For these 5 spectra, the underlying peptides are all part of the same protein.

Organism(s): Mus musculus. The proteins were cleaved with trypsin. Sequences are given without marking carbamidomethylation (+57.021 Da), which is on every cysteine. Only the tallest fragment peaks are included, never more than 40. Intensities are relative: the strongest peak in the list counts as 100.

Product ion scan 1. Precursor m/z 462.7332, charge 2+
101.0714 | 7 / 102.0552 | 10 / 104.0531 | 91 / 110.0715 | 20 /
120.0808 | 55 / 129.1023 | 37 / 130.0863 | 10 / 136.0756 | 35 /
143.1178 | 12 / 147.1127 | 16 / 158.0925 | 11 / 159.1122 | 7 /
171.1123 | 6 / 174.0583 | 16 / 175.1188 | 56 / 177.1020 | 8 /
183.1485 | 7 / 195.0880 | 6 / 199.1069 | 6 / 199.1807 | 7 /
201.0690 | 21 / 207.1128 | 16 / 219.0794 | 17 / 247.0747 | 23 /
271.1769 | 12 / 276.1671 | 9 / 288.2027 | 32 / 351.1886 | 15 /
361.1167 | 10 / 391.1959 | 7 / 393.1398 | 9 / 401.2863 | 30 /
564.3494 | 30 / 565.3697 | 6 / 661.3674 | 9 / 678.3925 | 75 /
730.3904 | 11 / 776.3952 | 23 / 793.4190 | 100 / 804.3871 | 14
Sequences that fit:
#1 MDNYLIR	99%
Labelled peaks:
101.0714 | 7 "n/a" / 102.0552 | 10 "n/a" / 104.0531 | 91 "imm. M" / 110.0715 | 20 "n/a" /
120.0808 | 55 "n/a" / 129.1023 | 37 "n/a" / 130.0863 | 10 "n/a" / 136.0756 | 35 "imm. Y" /
143.1178 | 12 "n/a" / 147.1127 | 16 "n/a" / 158.0925 | 11 "y1-NH3" / 159.1122 | 7 "n/a" /
171.1123 | 6 "n/a" / 174.0583 | 16 "n/a" / 175.1188 | 56 "y1" / 177.1020 | 8 "n/a" /
183.1485 | 7 "n/a" / 195.0880 | 6 "n/a" / 199.1069 | 6 "n/a" / 199.1807 | 7 "n/a" /
201.0690 | 21 "n/a" / 207.1128 | 16 "n/a" / 219.0794 | 17 "a2" / 247.0747 | 23 "b2" /
271.1769 | 12 "y2-NH3" / 276.1671 | 9 "n/a" / 288.2027 | 32 "y2" / 351.1886 | 15 "n/a" /
361.1167 | 10 "b3" / 391.1959 | 7 "internal NYL" / 393.1398 | 9 "internal DNY" / 401.2863 | 30 "y3" /
564.3494 | 30 "y4" / 565.3697 | 6 "n/a" / 661.3674 | 9 "y5-NH3" / 678.3925 | 75 "y5" /
730.3904 | 11 "n/a" / 776.3952 | 23 "y6-NH3" / 793.4190 | 100 "y6" / 804.3871 | 14 "n/a"

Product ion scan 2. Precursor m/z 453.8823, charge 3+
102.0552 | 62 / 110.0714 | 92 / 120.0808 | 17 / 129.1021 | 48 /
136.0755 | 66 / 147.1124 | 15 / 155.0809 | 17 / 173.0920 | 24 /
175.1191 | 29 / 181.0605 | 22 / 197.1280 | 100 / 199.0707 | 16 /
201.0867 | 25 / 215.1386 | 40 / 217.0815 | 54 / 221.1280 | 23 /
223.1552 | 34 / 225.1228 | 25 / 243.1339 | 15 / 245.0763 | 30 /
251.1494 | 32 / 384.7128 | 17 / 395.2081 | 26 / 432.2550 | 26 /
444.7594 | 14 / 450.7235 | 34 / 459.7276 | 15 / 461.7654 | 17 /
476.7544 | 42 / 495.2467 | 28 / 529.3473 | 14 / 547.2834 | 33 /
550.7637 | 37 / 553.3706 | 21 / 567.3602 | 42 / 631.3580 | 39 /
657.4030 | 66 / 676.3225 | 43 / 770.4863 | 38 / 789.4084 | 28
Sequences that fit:
#1 DEYPSHPM(ox)VLR	99%
Labelled peaks:
102.0552 | 62 "imm. E" / 110.0714 | 92 "imm. H" / 120.0808 | 17 "n/a" / 129.1021 | 48 "n/a" /
136.0755 | 66 "imm. Y" / 147.1124 | 15 "n/a" / 155.0809 | 17 "n/a" / 173.0920 | 24 "n/a" /
175.1191 | 29 "y1" / 181.0605 | 22 "n/a" / 197.1280 | 100 "n/a" / 199.0707 | 16 "n/a" /
201.0867 | 25 "n/a" / 215.1386 | 40 "n/a" / 217.0815 | 54 "a2" / 221.1280 | 23 "n/a" /
223.1552 | 34 "n/a" / 225.1228 | 25 "n/a" / 243.1339 | 15 "n/a" / 245.0763 | 30 "b2" /
251.1494 | 32 "n/a" / 384.7128 | 17 "y6++" / 395.2081 | 26 "n/a" / 432.2550 | 26 "n/a" /
444.7594 | 14 "n/a" / 450.7235 | 34 "n/a" / 459.7276 | 15 "n/a" / 461.7654 | 17 "n/a" /
476.7544 | 42 "y8++" / 495.2467 | 28 "n/a" / 529.3473 | 14 "n/a" / 547.2834 | 33 "n/a" /
550.7637 | 37 "n/a" / 553.3706 | 21 "n/a" / 567.3602 | 42 "y5-CH4SO" / 631.3580 | 39 "y5" /
657.4030 | 66 "n/a" / 676.3225 | 43 "n/a" / 770.4863 | 38 "n/a" / 789.4084 | 28 "n/a"

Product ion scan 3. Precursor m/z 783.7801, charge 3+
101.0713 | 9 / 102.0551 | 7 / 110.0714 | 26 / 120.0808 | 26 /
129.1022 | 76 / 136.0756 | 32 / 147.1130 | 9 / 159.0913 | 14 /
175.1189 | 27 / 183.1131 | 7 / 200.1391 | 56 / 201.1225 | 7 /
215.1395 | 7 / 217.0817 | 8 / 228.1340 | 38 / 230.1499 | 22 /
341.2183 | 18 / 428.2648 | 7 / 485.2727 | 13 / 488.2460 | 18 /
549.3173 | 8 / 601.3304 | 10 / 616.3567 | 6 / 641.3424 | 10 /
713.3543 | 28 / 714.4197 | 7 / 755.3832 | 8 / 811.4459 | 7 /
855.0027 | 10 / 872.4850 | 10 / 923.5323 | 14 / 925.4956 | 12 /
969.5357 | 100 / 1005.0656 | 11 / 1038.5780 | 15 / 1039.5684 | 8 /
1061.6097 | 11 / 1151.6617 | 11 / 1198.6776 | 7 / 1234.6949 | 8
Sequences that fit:
#1 NILYHNLGLLTKPGTLLPTDR	99%
Labelled peaks:
101.0713 | 9 "n/a" / 102.0551 | 7 "n/a" / 110.0714 | 26 "imm. H" / 120.0808 | 26 "n/a" /
129.1022 | 76 "n/a" / 136.0756 | 32 "imm. Y" / 147.1130 | 9 "n/a" / 159.0913 | 14 "n/a" /
175.1189 | 27 "y1" / 183.1131 | 7 "n/a" / 200.1391 | 56 "a2" / 201.1225 | 7 "n/a" /
215.1395 | 7 "internal LT" / 217.0817 | 8 "internal TD" / 228.1340 | 38 "b2" / 230.1499 | 22 "internal TK" /
341.2183 | 18 "b3" / 428.2648 | 7 "n/a" / 485.2727 | 13 "y9++" / 488.2460 | 18 "y4" /
549.3173 | 8 "y10++" / 601.3304 | 10 "y5" / 616.3567 | 6 "n/a" / 641.3424 | 10 "b5" /
713.3543 | 28 "n/a" / 714.4197 | 7 "y6" / 755.3832 | 8 "b6" / 811.4459 | 7 "n/a" /
855.0027 | 10 "y16++" / 872.4850 | 10 "y8" / 923.5323 | 14 "y17++" / 925.4956 | 12 "b8" /
969.5357 | 100 "y9" / 1005.0656 | 11 "y18++" / 1038.5780 | 15 "b9" / 1039.5684 | 8 "n/a" /
1061.6097 | 11 "y19++" / 1151.6617 | 11 "b10" / 1198.6776 | 7 "y11" / 1234.6949 | 8 "b11-H2O"

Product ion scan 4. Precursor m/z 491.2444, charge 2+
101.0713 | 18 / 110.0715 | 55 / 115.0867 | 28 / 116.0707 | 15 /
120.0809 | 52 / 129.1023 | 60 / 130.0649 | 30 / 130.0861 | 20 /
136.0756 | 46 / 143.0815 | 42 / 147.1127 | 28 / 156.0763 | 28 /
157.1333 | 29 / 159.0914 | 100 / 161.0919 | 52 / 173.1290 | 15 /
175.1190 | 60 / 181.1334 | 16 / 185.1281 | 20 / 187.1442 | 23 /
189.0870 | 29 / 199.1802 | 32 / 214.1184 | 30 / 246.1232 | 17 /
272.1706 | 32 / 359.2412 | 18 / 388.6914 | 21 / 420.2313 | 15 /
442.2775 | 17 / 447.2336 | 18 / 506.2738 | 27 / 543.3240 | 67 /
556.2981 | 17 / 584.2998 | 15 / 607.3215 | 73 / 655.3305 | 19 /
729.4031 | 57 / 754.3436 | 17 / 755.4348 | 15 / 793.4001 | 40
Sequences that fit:
#1 TSWTM(ox)LAR	99%
Labelled peaks:
101.0713 | 18 "n/a" / 110.0715 | 55 "n/a" / 115.0867 | 28 "n/a" / 116.0707 | 15 "n/a" /
120.0809 | 52 "n/a" / 129.1023 | 60 "n/a" / 130.0649 | 30 "n/a" / 130.0861 | 20 "n/a" /
136.0756 | 46 "n/a" / 143.0815 | 42 "n/a" / 147.1127 | 28 "n/a" / 156.0763 | 28 "n/a" /
157.1333 | 29 "n/a" / 159.0914 | 100 "imm. W" / 161.0919 | 52 "a2" / 173.1290 | 15 "n/a" /
175.1190 | 60 "y1" / 181.1334 | 16 "n/a" / 185.1281 | 20 "n/a" / 187.1442 | 23 "n/a" /
189.0870 | 29 "b2" / 199.1802 | 32 "n/a" / 214.1184 | 30 "n/a" / 246.1232 | 17 "n/a" /
272.1706 | 32 "n/a" / 359.2412 | 18 "y3" / 388.6914 | 21 "y6-NH3++" / 420.2313 | 15 "n/a" /
442.2775 | 17 "y4-CH4SO" / 447.2336 | 18 "n/a" / 506.2738 | 27 "y4" / 543.3240 | 67 "y5-CH4SO" /
556.2981 | 17 "n/a" / 584.2998 | 15 "n/a" / 607.3215 | 73 "y5" / 655.3305 | 19 "n/a" /
729.4031 | 57 "y6-CH4SO" / 754.3436 | 17 "n/a" / 755.4348 | 15 "n/a" / 793.4001 | 40 "y6"

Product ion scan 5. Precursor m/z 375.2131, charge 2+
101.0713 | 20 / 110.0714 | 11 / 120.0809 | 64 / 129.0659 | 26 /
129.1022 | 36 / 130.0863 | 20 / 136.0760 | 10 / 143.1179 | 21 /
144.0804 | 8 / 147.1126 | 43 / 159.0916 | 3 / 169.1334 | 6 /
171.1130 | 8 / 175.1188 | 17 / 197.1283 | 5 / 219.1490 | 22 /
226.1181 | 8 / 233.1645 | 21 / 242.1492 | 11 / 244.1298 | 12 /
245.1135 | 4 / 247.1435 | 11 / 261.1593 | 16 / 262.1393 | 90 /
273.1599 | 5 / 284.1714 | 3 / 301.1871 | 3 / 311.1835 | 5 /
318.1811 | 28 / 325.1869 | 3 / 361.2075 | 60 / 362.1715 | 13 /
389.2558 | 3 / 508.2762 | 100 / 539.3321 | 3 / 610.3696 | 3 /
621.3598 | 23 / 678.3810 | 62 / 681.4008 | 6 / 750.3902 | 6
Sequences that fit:
#1 AGLFVDK	99%
Labelled peaks:
101.0713 | 20 "a2" / 110.0714 | 11 "n/a" / 120.0809 | 64 "imm. F" / 129.0659 | 26 "b2" /
129.1022 | 36 "y1-H2O" / 130.0863 | 20 "y1-NH3" / 136.0760 | 10 "n/a" / 143.1179 | 21 "internal GL-CO" /
144.0804 | 8 "n/a" / 147.1126 | 43 "y1" / 159.0916 | 3 "n/a" / 169.1334 | 6 "n/a" /
171.1130 | 8 "internal GL" / 175.1188 | 17 "n/a" / 197.1283 | 5 "n/a" / 219.1490 | 22 "internal FV-CO" /
226.1181 | 8 "n/a" / 233.1645 | 21 "internal LF-CO" / 242.1492 | 11 "b3" / 244.1298 | 12 "y2-H2O" /
245.1135 | 4 "y2-NH3" / 247.1435 | 11 "internal FV" / 261.1593 | 16 "internal LF" / 262.1393 | 90 "y2" /
273.1599 | 5 "n/a" / 284.1714 | 3 "n/a" / 301.1871 | 3 "n/a" / 311.1835 | 5 "y5++" /
318.1811 | 28 "internal GLF" / 325.1869 | 3 "n/a" / 361.2075 | 60 "y3" / 362.1715 | 13 "internal FVD" /
389.2558 | 3 "n/a" / 508.2762 | 100 "y4" / 539.3321 | 3 "n/a" / 610.3696 | 3 "n/a" /
621.3598 | 23 "y5" / 678.3810 | 62 "y6" / 681.4008 | 6 "n/a" / 750.3902 | 6 "n/a"

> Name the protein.
Cell surface hyaluronidase (Cemip2, Q5FWI3).

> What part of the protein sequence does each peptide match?
TSWTMLAR (238-245), NILYHNLGLLTKPGTLLPTDR (615-635), AGLFVDK (727-733), MDNYLIR (968-974), DEYPSHPMVLR (1013-1023).

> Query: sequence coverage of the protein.
The protein has 1383 residues and they cover 54 of them (4%).